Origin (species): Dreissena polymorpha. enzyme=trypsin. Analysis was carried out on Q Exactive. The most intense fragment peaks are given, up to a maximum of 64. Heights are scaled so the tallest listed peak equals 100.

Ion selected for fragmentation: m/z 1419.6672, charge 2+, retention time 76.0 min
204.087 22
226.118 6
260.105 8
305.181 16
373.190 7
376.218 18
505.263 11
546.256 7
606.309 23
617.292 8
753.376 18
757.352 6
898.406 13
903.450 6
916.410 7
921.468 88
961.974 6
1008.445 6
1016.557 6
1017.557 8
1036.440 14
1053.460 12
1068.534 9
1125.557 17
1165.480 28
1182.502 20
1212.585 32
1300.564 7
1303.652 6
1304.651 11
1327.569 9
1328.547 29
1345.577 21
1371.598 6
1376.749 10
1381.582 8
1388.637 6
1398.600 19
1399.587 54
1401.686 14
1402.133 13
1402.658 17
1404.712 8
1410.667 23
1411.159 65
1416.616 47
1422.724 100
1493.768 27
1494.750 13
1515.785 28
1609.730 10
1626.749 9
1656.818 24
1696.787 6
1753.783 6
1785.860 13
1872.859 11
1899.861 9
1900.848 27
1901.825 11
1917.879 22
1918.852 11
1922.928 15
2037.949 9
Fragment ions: {"260.105": "b(2)", "305.181": "y(3)", "373.190": "b(3)", "376.218": "y(4)", "505.263": "y(5)", "546.256": "internal-PAFTE", "606.309": "y(6)", "617.292": "internal-PAFTEA", "753.376": "y(7)", "898.406": "b(8)-H2O", "903.450": "y(9)-H2O", "916.410": "b(8)", "921.468": "y(9)", "961.974": "y(18)++", "1036.440": "b(9)-NH3", "1053.460": "b(9)", "1068.534": "y(10)", "1125.557": "y(11)", "1165.480": "b(10)-NH3", "1182.502": "b(10)", "1212.585": "y(12)", "1327.569": "b(11)-H2O", "1328.547": "b(11)-NH3", "1345.577": "b(11)", "1398.600": "b(12)-H2O", "1399.587": "b(12)-NH3", "1404.712": "y(14)-H2O", "1410.667": "precursor-H2O++", "1411.159": "precursor-NH3++", "1416.616": "b(12)", "1422.724": "y(14)", "1493.768": "y(15)", "1609.730": "b(14)-NH3", "1626.749": "b(14)", "1656.818": "y(16)", "1753.783": "b(16)-NH3", "1785.860": "y(17)", "1899.861": "b(17)-H2O", "1900.848": "b(17)-NH3", "1917.879": "b(17)", "1922.928": "y(18)", "2037.949": "y(19)"}
Match: QMIEEGLDHEYAPISGFPAFTEASAK
Assignment confidence: 0.99
Other possibilities: -
Mods: none | Theoretical neutral mass: 2837.3218 Da | Precursor error: -0.7 ppm | Explained intensity: 80% | Bond coverage: 17 of 25 | From protein: Aspartate aminotransferase (DPMN_173417, A0A9D4E5F0) | Species: Dreissena polymorpha